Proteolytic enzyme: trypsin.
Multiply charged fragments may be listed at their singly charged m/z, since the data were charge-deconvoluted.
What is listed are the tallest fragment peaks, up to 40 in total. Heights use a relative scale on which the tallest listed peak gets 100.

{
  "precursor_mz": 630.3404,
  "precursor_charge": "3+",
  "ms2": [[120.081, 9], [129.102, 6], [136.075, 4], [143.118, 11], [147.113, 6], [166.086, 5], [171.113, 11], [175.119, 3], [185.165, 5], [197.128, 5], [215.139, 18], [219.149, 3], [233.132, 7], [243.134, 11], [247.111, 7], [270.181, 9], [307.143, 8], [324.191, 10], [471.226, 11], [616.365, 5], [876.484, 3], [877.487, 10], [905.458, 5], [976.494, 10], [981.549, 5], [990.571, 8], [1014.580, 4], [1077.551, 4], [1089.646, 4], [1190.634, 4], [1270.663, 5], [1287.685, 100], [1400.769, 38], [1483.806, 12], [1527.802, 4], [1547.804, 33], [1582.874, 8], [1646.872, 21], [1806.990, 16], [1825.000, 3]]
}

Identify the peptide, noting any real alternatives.
ELVM(ox)LPLQRPELFC(cam)K
Estimated probability: 99%
Could also be: none

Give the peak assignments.
147.113: y1 +K
307.143: y2 +C(cam)
1077.551: y8
1190.634: y9 +L
1287.685: y10 +P
1400.769: y11 +L
1547.804: y12 +M(ox)
1646.872: y13 +V
243.134: b2 +EL
1582.874: b13
129.102: y1-H2O
1270.663: y10-NH3
1483.806: y12-CH4SO
324.191: b3-H2O
471.226: b4-H2O
215.139: a2
247.111: int. VM(ox)
120.081: imm F

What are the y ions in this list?
y1, y2, y8, y9, y10, y11, y12 and y13.

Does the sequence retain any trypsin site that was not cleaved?
Zero.

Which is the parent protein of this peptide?
Uncharacterized protein LOC104244168 (LOC104244168, A0A1U7YG86, Nicotiana sylvestris), residues 960 to 974 (not unique: other genes encoding it, 8).